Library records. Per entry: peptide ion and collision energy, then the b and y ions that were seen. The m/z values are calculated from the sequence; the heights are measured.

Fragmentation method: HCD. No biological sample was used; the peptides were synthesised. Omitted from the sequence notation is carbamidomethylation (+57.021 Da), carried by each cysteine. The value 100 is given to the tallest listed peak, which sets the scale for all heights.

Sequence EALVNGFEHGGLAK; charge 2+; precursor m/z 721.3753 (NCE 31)
```
> 1029.511:100.0 = y10
> 201.087:67.9 = b2
> 314.171:67.4 = b3
> 915.468:43.2 = y9
> 147.113:36.5 = y1
> 1128.580:35.0 = y11
> 621.336:30.5 = y12²⁺
> 515.259:28.3 = y10²⁺
> 564.793:25.3 = y11²⁺
> 582.336:16.1 = y6
> 711.378:15.7 = y7
> 445.277:14.6 = y5
> 218.150:10.3 = y2
> 527.282:10.1 = b5
```

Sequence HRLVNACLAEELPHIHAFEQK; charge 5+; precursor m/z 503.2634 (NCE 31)
```
> 426.219:100.0 = b7²⁺
> 553.791:79.5 = y9²⁺
> 482.761:46.5 = b8²⁺
> 518.279:34.4 = b9²⁺
> 582.801:30.3 = b10²⁺
> 759.378:26.7 = y6
> 346.204:22.8 = b6²⁺
> 505.264:22.0 = y8²⁺
> 872.462:19.4 = y7
> 691.400:19.2 = b6
> 647.322:16.2 = b11²⁺
> 851.430:15.8 = b7
> 622.320:15.0 = y5
> 310.685:13.8 = b5²⁺
> 147.113:13.3 = y1
> 739.375:12.2 = y12²⁺
> 1106.574:10.6 = y9
> 551.282:10.4 = y4
> 610.333:9.8 = y10²⁺
> 620.363:9.6 = b5
> 275.171:9.6 = y2
> 369.530:8.0 = y9³⁺
> 674.854:7.8 = y11²⁺
> 774.894:6.7 = y13²⁺
> 404.214:6.2 = y3
> 1009.521:6.0 = y8
> 740.381:4.9 = y19³⁺
> 964.515:3.7 = b8
> 506.320:3.6 = b4
> 294.167:3.5 = b2
> 1035.552:3.4 = b9
> 436.735:1.8 = y7²⁺
> 204.129:1.1 = b3²⁺
> 585.310:1.1 = b15³⁺
> 337.179:1.0 = y8³⁺
> 253.664:1.0 = b4²⁺
```

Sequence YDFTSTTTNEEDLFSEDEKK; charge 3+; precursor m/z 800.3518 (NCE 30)
```
> 279.098:100.0 = b2
> 735.352:45.8 = y6
> 882.420:41.9 = y7
> 936.921:39.1 = y16²⁺
> 792.357:33.5 = y13²⁺
> 987.445:32.8 = y17²⁺
> 147.113:22.2 = y1
> 893.405:21.8 = y15²⁺
> 1110.531:20.6 = y9
> 1239.574:20.5 = y10
> 995.504:20.1 = y8
> 1060.979:20.0 = y18²⁺
> 842.881:18.5 = y14²⁺
> 1368.617:17.2 = y11
> 648.320:16.4 = y5
> 275.208:16.1 = y2
> 426.166:15.7 = b3
> 519.277:15.6 = y4
> 741.833:13.0 = y12²⁺
> 1482.659:11.6 = y12
> 404.250:10.7 = y3
> 1118.492:10.2 = y19²⁺
> 1583.707:8.5 = y13
> 527.214:6.5 = b4
```

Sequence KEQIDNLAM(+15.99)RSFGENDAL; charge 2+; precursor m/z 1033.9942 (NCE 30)
```
> 932.928:100.0 = b16²⁺
> 614.314:71.5 = b5
> 968.447:54.7 = b17²⁺
> 499.287:34.7 = b4
> 386.203:30.9 = b3
> 818.393:29.1 = b14²⁺
> 841.441:25.5 = b7
> 875.415:25.1 = b15²⁺
> 1008.474:22.7 = y9
> 1226.547:22.6 = y11
> 258.145:19.3 = b2
> 728.357:17.2 = b6
> 912.479:13.0 = b8
> 1155.510:12.4 = y10
> 1453.674:10.6 = y13
> 725.361:9.8 = b12²⁺
> 765.341:8.3 = y7
> 753.872:7.0 = b13²⁺
> 1568.701:5.9 = y14
> 432.209:5.5 = y4
> 1339.631:5.4 = y12
> 1059.514:5.1 = b9
> 618.273:4.4 = y6
> 1215.615:4.2 = b10
> 203.139:3.9 = y2
```

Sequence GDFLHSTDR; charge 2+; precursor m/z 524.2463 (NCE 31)
```
> 615.284:100.0 = y5
> 478.226:77.1 = y4
> 308.146:67.2 = y5²⁺
> 438.222:44.3 = y7²⁺
> 320.124:43.2 = b3
> 175.119:32.2 = y1
> 728.369:24.3 = y6
> 364.688:20.5 = y6²⁺
> 570.267:12.1 = b5
> 391.194:9.0 = y3
> 495.736:8.2 = y8²⁺
> 433.208:6.9 = b4
> 873.374:6.5 = b8
> 875.437:6.4 = y7
> 173.056:3.3 = b2
> 657.299:2.9 = b6
> 290.146:2.0 = y2
```

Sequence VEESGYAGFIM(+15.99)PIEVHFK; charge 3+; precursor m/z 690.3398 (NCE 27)
```
> 869.488:100.0 = y7
> 229.118:64.4 = b2
> 1016.523:30.2 = y8
> 920.951:22.1 = y16²⁺
> 940.405:16.9 = b9
> 435.248:16.9 = y7²⁺
> 856.429:16.6 = y15²⁺
> 508.765:16.5 = y8²⁺
> 702.871:14.7 = y12²⁺
> 431.240:13.5 = y3
> 659.351:12.8 = y5
> 667.352:11.6 = y11²⁺
> 1129.607:11.4 = y9
> 358.161:10.8 = b3
> 793.336:9.9 = b8
> 812.913:9.5 = y14²⁺
> 1333.697:8.9 = y11
> 530.309:8.9 = y4
> 985.472:8.5 = y17²⁺
> 294.181:7.2 = y2
> 1053.489:5.9 = b10
> 565.307:5.9 = y9²⁺
> 784.403:5.6 = y13²⁺
> 772.435:4.4 = y6
> 665.278:4.0 = b6
> 1404.734:3.9 = y12
> 638.842:3.4 = y10²⁺
> 445.193:3.3 = b4
> 1276.676:3.3 = y10
> 502.214:3.0 = b5
> 147.113:2.9 = y1
> 736.315:1.7 = b7
> 1200.524:1.2 = b11
```